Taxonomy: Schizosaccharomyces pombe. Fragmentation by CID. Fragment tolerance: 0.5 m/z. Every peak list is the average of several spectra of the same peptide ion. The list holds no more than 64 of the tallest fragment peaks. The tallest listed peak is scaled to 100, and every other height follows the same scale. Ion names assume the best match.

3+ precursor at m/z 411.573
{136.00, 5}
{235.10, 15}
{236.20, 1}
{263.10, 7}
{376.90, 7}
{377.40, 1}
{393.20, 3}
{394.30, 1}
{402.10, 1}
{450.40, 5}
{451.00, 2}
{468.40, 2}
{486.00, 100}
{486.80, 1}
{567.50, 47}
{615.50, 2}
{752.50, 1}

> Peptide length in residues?
A total of 10 residues.

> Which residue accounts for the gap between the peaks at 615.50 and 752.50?
The difference is 137.00, which corresponds to histidine (H), residue mass 137.06.

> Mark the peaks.
y8++ at 486.00; y9++ at 567.50; a2 at 235.10; y6++ at 376.90; b2 at 263.10; y7++ at 450.40; imm(Y) at 136.00; y5 at 615.50; y6 at 752.50

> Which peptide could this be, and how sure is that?
VYAFHLEILK [0.99]

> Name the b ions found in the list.
b2.

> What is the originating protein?
Vacuolar transporter chaperone complex subunit 2 (vtc2, O13718), residues 57 to 66.